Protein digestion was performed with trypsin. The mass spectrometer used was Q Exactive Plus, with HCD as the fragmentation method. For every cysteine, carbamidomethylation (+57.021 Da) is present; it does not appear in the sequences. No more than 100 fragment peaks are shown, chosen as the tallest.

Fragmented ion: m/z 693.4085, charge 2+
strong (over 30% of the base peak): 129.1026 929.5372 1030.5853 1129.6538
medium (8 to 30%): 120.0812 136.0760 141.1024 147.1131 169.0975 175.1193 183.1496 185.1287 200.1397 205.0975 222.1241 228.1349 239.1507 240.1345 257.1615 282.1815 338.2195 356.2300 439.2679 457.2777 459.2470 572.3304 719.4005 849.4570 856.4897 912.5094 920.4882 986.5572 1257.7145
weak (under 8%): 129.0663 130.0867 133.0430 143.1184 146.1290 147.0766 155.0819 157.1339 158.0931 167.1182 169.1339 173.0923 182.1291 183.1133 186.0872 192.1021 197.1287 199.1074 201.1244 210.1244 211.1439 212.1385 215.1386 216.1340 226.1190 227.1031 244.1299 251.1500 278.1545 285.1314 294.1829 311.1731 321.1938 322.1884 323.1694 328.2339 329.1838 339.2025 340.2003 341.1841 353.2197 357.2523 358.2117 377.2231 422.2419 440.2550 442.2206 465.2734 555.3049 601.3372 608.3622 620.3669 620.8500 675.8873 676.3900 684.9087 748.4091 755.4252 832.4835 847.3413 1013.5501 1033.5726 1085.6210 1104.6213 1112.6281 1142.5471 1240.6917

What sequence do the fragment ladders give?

Precursor at m/z 693.4085 and 2+, hence neutral mass 1384.802 Da.

In the y series, reading runs from the C-terminus and begins at water plus a proton (19.018):
y1 175.1193: +156.1015 = R
y2 322.1884: +147.0691 = F
y3 459.2470: +137.0586 = H
y4 572.3304: +113.0834 = L/I
y5 719.4005: +147.0701 = F
y6 832.4835: +113.0830 = L/I
y7 929.5372: +97.0537 = P
y8 1030.5853: +101.0481 = T
y9 1129.6538: +99.0685 = V
y10 1257.7145: +128.0607 = Q
Step from the final y ion to the whole peptide (MH+): 128.10 = K

The b-ion series, read from the N-terminus, with a start of 1.007 (one proton):
b2 257.1615: +256.1542 = a gap, perhaps K + Q
b3 356.2300: +99.0685 = V
b4 457.2777: +101.0477 = T

Peptide matched to the spectrum: KQVTPLFIHFR, computed mass 1384.798 Da. The steps do not tell L from I, so the letters chosen there are not shown by the ladders.

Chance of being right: 0.99
Annotation: y1 +R 175.1193; y2 +F 322.1884; y3 +H 459.2470; y4 +I 572.3304; y5 +F 719.4005; y6 +L 832.4835; y7 +P 929.5372; y7++ 465.2734; y8 +T 1030.5853; y9 +V 1129.6538; y10 +Q 1257.7145; b2 +KQ 257.1615; b3 +V 356.2300; b4 +T 457.2777; y1-NH3 158.0931; y3-NH3 442.2206; y4-NH3 555.3049; y7-NH3 912.5094; y8-NH3 1013.5501; y9-NH3 1112.6281; y10-NH3 1240.6917; y10-NH3++ 620.8500; b2-H2O 239.1507; b2-NH3 240.1345; b3-H2O 338.2195; b3-NH3 339.2025; b4-H2O 439.2679; b4-NH3 440.2550; a3 328.2339; int. VT-H2O 183.1133; int. PL-CO 183.1496; int. TP 199.1074; int. QV-CO 200.1397; int. VT 201.1244; int. PL 211.1439; int. QV 228.1349; int. IH 251.1500; int. QVT-H2O 311.1731; int. QVT 329.1838; int. PLF 358.2117; int. PLFIHF 755.4252; F immonium 120.0812